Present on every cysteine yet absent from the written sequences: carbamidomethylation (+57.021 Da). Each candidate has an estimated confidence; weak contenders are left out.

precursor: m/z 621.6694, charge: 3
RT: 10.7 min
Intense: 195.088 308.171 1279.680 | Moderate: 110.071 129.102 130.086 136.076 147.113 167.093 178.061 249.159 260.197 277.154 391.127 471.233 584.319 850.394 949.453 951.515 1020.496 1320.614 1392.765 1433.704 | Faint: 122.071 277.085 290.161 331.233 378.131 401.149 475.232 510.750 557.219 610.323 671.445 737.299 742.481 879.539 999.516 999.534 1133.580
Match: GHLYLPGMDHAQLVAIK
Assignment confidence: confident
Mods: none
Molecular formula: C85H135N23O22S
Calculated monoisotopic mass: 1861.9873 Da
Precursor error: -0.5 ppm
Matched intensity: 75%
Bond coverage: 12 of 16
Order not shown by the fragments: G1-H2, P6-D9
Fragment matches:
1279.680 y12
195.088 b2
308.171 b3
147.113 y1
167.093 a2
249.159 LY-CO internal
277.154 LY internal
584.319 b5
260.197 y2
136.076 immonium Y
1320.614 b12
129.102 y1-H2O
130.086 y1-NH3
1433.704 b13
471.233 b4
110.071 immonium H
1392.765 y13
742.481 y7
401.149 PGMD internal
331.233 y3
879.539 y8
290.161 b3-H2O
671.445 y6

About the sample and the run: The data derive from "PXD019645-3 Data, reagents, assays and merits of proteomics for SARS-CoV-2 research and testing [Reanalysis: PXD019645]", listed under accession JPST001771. Experimental condition: material: cells. Digest: trypsin. Spectra were acquired on Orbitrap Fusion Lumos.